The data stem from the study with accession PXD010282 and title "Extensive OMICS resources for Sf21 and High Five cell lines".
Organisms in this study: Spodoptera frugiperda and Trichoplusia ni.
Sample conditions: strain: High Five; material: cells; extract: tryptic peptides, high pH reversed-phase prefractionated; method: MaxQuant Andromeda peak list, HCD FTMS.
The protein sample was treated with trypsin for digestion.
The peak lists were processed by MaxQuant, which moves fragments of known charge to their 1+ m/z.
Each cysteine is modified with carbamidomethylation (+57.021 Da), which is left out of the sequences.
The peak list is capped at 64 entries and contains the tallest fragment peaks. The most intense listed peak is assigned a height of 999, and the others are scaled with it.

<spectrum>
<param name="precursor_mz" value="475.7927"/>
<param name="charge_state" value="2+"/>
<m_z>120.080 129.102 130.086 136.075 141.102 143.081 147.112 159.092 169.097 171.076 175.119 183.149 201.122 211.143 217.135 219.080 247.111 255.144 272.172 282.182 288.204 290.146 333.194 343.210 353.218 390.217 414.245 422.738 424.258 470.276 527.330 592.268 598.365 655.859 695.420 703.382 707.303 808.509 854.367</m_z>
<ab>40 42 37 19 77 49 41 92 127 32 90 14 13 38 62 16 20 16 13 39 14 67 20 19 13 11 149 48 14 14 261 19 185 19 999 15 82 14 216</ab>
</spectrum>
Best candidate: AALPALAAPR [near certain, 99%]
Formula: C43H75N13O11
Share of listed intensity explained: 69%
Cleavages seen: 8 of 9
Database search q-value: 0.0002
Protein match: phosphatidylinositol-3,5-bisphosphate 3-phosphatase (LOC113500002, A0A7E5W8A9)
Location: 681-690
Species: Trichoplusia ni
Order not shown by the fragments: none
Ions assigned:
141.102,int PA-CO
143.081,b2
169.097,int PA
175.119,y1
183.149,int LP-CO
211.143,int LP
255.144,y2-NH3
272.172,y2
282.182,int ALP
343.210,y3
353.218,b4
414.245,y4
424.258,b5
527.330,y5
598.365,y6
695.420,y7
808.509,y8